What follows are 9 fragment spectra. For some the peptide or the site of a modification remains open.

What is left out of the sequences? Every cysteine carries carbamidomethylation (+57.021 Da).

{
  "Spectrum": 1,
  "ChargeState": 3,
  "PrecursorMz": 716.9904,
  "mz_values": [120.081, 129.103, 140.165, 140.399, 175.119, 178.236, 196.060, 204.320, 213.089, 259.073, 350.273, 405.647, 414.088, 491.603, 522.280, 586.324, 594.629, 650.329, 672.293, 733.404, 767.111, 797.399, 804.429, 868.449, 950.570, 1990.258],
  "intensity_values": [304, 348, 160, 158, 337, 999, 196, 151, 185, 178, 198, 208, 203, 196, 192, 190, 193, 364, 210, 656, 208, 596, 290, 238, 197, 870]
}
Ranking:
- EM(ox)FGKPTSEEEAFQM(ox)LSR [very likely, 90%]
Mods: oxidation on M2 and oxidation on M15; Cleavages seen: 5 of 17; Protein match: Uncharacterized protein LOC113493066 (LOC113493066, A0A7E5VEI3); Organism: Trichoplusia ni
Fragment matches:
- 175.119: y1
- 522.280: y4
- 650.329: y5
- 797.399: y6
- 868.449: y7
- 733.404: y6-CH4SO
- 213.089: b2-CH4SO
- 259.073: b2-H2O
- 120.081: immonium F

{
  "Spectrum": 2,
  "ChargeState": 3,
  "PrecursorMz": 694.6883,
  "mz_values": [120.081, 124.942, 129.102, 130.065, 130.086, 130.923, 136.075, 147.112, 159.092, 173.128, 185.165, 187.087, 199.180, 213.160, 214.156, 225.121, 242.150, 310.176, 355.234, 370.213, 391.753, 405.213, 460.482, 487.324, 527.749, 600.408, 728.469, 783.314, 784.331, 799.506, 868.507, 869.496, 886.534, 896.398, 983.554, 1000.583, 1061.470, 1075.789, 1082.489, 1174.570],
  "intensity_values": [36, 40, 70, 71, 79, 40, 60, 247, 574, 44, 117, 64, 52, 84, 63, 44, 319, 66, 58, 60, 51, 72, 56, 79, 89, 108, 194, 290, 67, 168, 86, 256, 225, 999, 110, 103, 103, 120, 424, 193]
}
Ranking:
- M(ox)YSSNPSSVLNGTQLRRR [very likely, 90%]
Mods: oxidation on M1; Cleavages seen: 5 of 17; Protein match: SFRICE_038116 (SFRICE_038116, A0A2H1VP88); Organism: Spodoptera frugiperda
Fragment matches:
- 487.324: y3
- 600.408: y4
- 728.469: y5
- 886.534: y7
- 1000.583: y8
- 1082.489: b10
- 983.554: y8-NH3
- 136.075: immonium Y

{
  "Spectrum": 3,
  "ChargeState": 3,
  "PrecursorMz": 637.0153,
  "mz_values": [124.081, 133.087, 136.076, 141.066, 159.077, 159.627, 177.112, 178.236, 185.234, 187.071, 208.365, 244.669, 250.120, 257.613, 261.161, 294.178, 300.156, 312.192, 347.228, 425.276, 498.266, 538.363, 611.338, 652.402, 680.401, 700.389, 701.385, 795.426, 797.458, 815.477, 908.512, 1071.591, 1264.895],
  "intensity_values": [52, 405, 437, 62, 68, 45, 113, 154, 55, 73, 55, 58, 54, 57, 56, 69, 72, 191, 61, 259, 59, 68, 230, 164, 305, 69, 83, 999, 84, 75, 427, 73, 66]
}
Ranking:
- ADPTLLINYLDSVFTVK [very likely, 90%]
Mods: none; Cleavages seen: 7 of 16; Protein match: UDP-N-acetylglucosamine transferase subunit ALG13 (LOC113505829, A0A7E5WWD5); Organism: Trichoplusia ni
Fragment matches:
- 347.228: y3
- 680.401: y6
- 795.426: y7
- 908.512: y8
- 1071.591: y9
- 187.071: b2
- 611.338: b6
- 159.077: a2
- 312.192: PTL internal
- 425.276: PTLL internal
- 538.363: PTLLI internal
- 652.402: PTLLIN internal
- 136.076: immonium Y

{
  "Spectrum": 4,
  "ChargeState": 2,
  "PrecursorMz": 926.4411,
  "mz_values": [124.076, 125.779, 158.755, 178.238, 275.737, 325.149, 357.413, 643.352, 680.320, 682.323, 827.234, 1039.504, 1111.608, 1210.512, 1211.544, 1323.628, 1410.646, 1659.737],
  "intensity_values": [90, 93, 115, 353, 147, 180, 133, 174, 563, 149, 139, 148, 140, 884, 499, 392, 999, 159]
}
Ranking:
- APSSVSLGNMVEPYNMR [very likely, 90%]
Mods: none; Cleavages seen: 4 of 16; Protein match: Kinase D-interacting substrate of 220 kDa B isoform X1 (LOC113506311, A0A7E5WVV6); Organism: Trichoplusia ni
Fragment matches:
- 680.320: y5
- 1210.512: y10
- 1323.628: y11
- 1410.646: y12
- 325.149: b4-H2O
- 1659.737: b16-H2O

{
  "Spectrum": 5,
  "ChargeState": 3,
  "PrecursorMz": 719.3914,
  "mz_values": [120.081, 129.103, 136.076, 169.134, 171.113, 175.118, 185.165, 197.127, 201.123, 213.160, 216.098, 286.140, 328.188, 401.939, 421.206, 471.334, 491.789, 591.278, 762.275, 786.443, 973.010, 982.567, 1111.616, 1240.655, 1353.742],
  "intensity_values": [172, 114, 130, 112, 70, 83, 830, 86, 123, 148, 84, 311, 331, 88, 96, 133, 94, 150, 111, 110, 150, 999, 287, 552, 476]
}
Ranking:
- IVDIFNTIEEPVNNSPVKK [very likely, 90%]
Mods: none; Cleavages seen: 8 of 18; Protein match: ATPase family AAA domain-containing protein 5-like (LOC113496376, A0A7E5VSU2); Organism: Trichoplusia ni
Fragment matches:
- 471.334: y4
- 786.443: y7
- 982.567: y9
- 491.789: y9^2
- 1111.616: y10
- 1240.655: y11
- 1353.742: y12
- 213.160: b2
- 328.188: b3
- 129.103: y1-H2O
- 185.165: a2
- 216.098: NT internal
- 120.081: immonium F

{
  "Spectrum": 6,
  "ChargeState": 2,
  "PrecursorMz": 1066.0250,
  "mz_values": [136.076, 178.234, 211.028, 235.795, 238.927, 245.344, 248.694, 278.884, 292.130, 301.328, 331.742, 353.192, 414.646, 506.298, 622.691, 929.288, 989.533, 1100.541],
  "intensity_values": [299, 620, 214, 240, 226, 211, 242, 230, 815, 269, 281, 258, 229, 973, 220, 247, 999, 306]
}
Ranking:
- YQLMYESVQPLSGEPVYK [toss-up, 60%]
Fragment matches:
- 506.298: y4
- 989.533: y9
- 292.130: b2
- 1100.541: y10-NH3
- 136.076: immonium Y

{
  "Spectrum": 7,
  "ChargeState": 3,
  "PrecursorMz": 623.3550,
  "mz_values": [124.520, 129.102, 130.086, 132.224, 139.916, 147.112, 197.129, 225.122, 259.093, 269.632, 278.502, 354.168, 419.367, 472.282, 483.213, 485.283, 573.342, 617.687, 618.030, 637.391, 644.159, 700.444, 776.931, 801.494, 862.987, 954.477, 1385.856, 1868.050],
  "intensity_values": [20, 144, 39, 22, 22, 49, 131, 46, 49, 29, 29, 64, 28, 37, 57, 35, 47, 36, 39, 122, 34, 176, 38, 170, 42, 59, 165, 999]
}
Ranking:
- (pyro)-QLEELKTELTNLRVAK [very likely, 90%]
Mods: cyclisation to pyroglutamate on the N-terminus; Cleavages seen: 7 of 15
Fragment matches:
- 147.112: y1
- 700.444: y6
- 801.494: y7
- 1385.856: y12
- 225.122: b2
- 354.168: b3
- 483.213: b4
- 954.477: b8
- 129.102: y1-H2O
- 130.086: y1-NH3
- 197.129: a2
- 617.687: precursor-NH3^3
- 1868.050: precursor
- 485.283: TNLR internal

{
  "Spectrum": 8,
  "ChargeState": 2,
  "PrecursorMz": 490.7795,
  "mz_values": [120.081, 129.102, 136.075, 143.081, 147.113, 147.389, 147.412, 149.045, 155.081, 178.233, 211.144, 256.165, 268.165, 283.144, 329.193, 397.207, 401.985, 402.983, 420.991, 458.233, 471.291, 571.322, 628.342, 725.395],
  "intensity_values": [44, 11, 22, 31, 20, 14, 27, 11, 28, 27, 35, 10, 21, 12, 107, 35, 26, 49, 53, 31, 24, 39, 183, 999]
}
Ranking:
- AALPGLEPGR [near certain, 99%]
Mods: none; Cleavages seen: 6 of 9; Protein match: protein-tyrosine-phosphatase (LOC113508568, A0A7E5X2Q1); Organism: Trichoplusia ni
Fragment matches:
- 329.193: y3
- 458.233: y4
- 571.322: y5
- 628.342: y6
- 725.395: y7
- 143.081: b2
- 256.165: b3
- 155.081: PG internal
- 211.144: LP internal
- 268.165: LPG internal
- 397.207: PGLE internal

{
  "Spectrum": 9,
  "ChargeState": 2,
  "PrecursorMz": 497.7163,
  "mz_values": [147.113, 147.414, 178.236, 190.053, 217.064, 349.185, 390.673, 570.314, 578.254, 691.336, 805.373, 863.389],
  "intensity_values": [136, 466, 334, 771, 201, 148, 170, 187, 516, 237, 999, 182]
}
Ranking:
- (ac)-M(ox)NLDNSSR [near certain, 99%]
Mods: acetylation on the N-terminus and oxidation on M1; Cleavages seen: 4 of 7
Fragment matches:
- 349.185: y3
- 578.254: y5
- 691.336: y6
- 805.373: y7
- 190.053: b1

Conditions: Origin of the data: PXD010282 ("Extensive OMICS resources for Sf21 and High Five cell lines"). Species in the dataset: Spodoptera frugiperda and Trichoplusia ni. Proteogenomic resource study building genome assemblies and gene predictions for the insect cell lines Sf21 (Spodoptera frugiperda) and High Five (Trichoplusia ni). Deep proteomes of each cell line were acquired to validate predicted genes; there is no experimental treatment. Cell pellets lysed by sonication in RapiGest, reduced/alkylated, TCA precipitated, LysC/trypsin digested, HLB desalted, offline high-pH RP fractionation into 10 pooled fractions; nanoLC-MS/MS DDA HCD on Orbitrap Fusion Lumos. Protein digestion was performed with trypsin. Processing: isotope clusters collapsed and converted to charge 1; other peaks left as measured.